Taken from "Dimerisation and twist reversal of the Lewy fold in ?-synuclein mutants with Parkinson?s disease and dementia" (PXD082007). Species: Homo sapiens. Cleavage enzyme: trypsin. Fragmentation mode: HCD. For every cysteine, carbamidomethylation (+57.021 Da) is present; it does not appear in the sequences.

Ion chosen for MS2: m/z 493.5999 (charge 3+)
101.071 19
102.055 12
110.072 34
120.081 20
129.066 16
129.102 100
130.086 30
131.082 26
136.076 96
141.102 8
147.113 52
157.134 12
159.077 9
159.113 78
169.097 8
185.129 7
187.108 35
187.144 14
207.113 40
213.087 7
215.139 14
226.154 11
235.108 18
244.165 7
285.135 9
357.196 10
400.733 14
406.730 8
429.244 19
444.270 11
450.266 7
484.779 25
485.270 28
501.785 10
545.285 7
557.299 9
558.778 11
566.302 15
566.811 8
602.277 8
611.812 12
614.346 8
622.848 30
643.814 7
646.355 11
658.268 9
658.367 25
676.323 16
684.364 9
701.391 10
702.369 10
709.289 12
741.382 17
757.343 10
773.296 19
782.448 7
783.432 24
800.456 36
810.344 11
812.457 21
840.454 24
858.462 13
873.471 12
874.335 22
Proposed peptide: YAIEDLKDQKQK
Posterior probability: 0.99
PTMs: none
Chemical formula: C65H107N17O22
Theoretical neutral mass: 1477.7777 Da
Mass error: +0.1 ppm
Bonds covered: 7 of 11
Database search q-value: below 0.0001
From protein: Nesprin-1 (SYNE1, Q8NF91)
Protein positions: 4290-4301
Taxon: Homo sapiens
Precursor neutral mass: 1477.778 Da
Residues the ladder does not order: L6-K7, D8-Q11
Fragment assignments: 129.102 is y(1)-H2O, 136.076 is imm. Y, 147.113 is y(1), 207.113 is a(2), 130.086 is y(1)-NH3, 622.848 is y(10) 2+, 485.270 is internal-LKDQ, 658.367 is y(11) 2+, 101.071 is imm. Q, 235.108 is b(2), 566.302 is y(9) 2+, 102.055 is imm. E, 646.355 is y(5), 444.270 is y(7) 2+, 501.785 is y(8) 2+, 557.299 is y(9)-H2O 2+